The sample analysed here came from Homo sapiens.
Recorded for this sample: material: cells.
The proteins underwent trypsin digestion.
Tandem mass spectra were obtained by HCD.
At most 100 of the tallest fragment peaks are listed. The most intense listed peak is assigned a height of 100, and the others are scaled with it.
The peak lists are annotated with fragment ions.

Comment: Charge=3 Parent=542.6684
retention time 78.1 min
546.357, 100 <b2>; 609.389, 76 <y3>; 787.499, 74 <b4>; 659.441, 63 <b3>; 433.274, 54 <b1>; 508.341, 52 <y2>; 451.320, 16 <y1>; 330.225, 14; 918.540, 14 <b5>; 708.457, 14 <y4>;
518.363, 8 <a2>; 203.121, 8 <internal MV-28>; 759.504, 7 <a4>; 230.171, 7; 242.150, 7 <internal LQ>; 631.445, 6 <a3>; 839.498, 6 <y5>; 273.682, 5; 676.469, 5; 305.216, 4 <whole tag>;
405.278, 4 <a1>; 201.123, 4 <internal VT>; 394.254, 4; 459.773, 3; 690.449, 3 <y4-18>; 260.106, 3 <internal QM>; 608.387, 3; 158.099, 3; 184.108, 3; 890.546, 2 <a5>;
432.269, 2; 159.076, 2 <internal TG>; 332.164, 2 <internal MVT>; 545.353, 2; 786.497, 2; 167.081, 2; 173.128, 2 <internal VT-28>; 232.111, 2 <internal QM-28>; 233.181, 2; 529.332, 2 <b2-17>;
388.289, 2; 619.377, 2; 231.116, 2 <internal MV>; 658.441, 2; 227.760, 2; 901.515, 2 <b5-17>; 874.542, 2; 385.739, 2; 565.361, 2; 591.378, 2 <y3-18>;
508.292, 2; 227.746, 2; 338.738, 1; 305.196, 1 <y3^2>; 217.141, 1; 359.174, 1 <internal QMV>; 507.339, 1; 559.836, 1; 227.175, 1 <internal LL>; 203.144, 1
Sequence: (tmtpro)-QLLQMVTGK(tmtpro)
Confidence: 0.99
Modifications: a TMTpro tag on the N-terminus and a TMTpro tag on K9 | Chemical formula: C60[13C]14H130N14[15N]4O19S | Precursor error: +0.1 ppm | Residues whose order the peaks leave open: none